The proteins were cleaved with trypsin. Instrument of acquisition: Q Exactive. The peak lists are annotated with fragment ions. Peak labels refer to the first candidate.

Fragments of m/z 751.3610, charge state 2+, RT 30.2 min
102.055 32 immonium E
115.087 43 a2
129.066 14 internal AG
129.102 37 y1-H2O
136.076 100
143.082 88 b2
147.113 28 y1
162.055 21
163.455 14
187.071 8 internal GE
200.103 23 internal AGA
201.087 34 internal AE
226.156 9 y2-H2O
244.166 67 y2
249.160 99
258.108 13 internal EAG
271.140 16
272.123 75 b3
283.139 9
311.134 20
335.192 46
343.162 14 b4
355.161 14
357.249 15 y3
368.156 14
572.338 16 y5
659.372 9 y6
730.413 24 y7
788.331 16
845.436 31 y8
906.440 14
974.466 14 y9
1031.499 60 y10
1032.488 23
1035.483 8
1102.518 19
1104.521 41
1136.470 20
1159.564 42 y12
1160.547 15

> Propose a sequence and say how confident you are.
AAEAGAGEDASSQLPK
Estimated confidence: 0.99

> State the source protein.
Synaptic vesicle membrane protein VAT-1 homolog (VAT1, A0A8D0YLH0), residues 16 to 31.